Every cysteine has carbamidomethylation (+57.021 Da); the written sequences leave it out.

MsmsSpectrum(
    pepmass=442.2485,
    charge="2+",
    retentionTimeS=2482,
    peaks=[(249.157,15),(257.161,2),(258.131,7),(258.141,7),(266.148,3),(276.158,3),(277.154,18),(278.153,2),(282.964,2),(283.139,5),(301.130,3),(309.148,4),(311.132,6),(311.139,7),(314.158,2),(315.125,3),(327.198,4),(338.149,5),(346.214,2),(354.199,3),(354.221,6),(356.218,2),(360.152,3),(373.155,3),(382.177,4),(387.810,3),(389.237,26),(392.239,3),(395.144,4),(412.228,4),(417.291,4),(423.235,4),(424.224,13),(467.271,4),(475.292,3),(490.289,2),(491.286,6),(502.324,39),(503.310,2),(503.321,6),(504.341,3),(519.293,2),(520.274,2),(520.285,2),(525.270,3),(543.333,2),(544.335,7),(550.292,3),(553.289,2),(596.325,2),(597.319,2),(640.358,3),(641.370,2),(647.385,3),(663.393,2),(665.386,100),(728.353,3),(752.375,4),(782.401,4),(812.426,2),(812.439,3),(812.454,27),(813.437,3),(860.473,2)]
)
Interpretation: AFYILEK
ID confidence: confident, 99%
Modified residues: none
Bonds covered: 5 of 6
From protein: DZANK-type domain-containing protein (NEF87_000704, A0ABY6HPD2)
Organism: Candidatus Lokiarchaeum
Residues whose order the peaks leave open: E6-K7
Interpreted peaks: y(5) (665.386); y(4) (502.324); y(6) (812.454); y(3) (389.237); internal YI (277.154); internal FYI (424.224); internal FY (311.139); b(3) (382.177); y(2) (276.158); internal ILE (356.218)

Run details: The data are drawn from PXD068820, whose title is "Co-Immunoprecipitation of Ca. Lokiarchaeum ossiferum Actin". The biological source of the sample is Candidatus Lokiarchaeum ossiferum. The sample: material: formaldehyde-crosslinked cell lysate; treatment: IgG beads (control); extract: immunoprecipitation, on-bead digest. The proteins underwent trypsin digestion. Acquisition was done on timsTOF HT.